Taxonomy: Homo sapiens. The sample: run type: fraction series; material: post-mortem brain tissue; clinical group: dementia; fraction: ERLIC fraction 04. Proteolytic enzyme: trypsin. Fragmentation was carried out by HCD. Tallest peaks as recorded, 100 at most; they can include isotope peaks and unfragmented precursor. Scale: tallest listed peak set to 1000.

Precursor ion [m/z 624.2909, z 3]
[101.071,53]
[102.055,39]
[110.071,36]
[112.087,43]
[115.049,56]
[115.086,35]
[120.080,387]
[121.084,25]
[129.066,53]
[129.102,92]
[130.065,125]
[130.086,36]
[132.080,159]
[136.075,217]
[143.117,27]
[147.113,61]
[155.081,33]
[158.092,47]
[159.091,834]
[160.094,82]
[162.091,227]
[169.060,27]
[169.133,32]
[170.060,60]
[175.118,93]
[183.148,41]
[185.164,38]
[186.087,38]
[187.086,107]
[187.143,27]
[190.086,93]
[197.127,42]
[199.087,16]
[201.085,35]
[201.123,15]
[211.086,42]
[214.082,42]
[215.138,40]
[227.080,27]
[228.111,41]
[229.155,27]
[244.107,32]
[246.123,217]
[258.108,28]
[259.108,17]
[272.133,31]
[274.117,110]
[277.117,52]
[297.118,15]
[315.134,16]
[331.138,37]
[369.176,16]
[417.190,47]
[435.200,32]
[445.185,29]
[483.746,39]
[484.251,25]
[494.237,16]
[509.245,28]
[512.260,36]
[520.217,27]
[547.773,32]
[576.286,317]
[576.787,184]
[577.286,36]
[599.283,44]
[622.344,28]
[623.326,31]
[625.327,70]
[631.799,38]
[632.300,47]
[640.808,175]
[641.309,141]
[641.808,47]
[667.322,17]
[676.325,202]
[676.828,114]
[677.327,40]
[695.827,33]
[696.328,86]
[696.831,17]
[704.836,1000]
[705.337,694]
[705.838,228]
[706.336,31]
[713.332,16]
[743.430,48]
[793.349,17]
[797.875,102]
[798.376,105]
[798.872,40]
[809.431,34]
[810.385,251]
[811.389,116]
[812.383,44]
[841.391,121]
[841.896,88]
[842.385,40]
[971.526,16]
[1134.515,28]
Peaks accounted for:
- Imm-Q, 101.071
- Imm-E, 102.055
- Imm-R-NH3, 112.087
- internal-GG, 115.049
- Imm-F, 120.080
- Imm-F iso1, 121.084
- internal-GA, 129.066
- Imm-Y, 136.075
- internal-PG, 155.081
- y1-NH3, 158.092
- Imm-W, 159.091
- Imm-W iso1, 160.094
- a1, 162.091
- y1, 175.118
- internal-GQ, 186.087
- b1, 190.086
- internal-AE, 201.085
- internal-WG, 244.107
- internal-SW-CO, 246.123
- internal-GAE, 258.108
- b2-H2O, 259.108
- y3-NH3, 272.133
- internal-SW, 274.117
- b2, 277.117
- internal-SWG, 331.138
- a3, 435.200
- b3-H2O, 445.185
- y9²⁺, 483.746
- y9²⁺ iso1, 484.251
- y5, 509.245
- b4, 520.217
- y10²⁺, 547.773
- y11²⁺, 576.286
- y11²⁺ iso1, 576.787
- y11²⁺ iso2, 577.286
- y12-H2O²⁺, 631.799
- y12-NH3²⁺, 632.300
- y12²⁺, 640.808
- y12²⁺ iso1, 641.309
- y12²⁺ iso2, 641.808
- y13-H2O²⁺, 667.322
- y13²⁺, 676.325
- y13²⁺ iso1, 676.828
- y13²⁺ iso2, 677.327
- y14-H2O²⁺, 695.827
- y14-NH3²⁺, 696.328
- y14-NH3²⁺ iso1, 696.831
- y14²⁺, 704.836
- y14²⁺ iso1, 705.337
- y14²⁺ iso2, 705.838
- y14²⁺ iso3, 706.336
- y7, 713.332
- y15²⁺, 797.875
- y15²⁺ iso1, 798.376
- y15²⁺ iso2, 798.872
- y8, 810.385
- y8 iso1, 811.389
- y16²⁺, 841.391
- y16²⁺ iso1, 841.896
Best hit: [Acetyl]-FSWGAEGQRPGFGYGGR (0.99)
Calculated mass: 1869.8547 Da | Precursor error: -2.0 ppm | Bond coverage: 12 of 16 | Residues the ladder does not order: G11-F12, G13-G16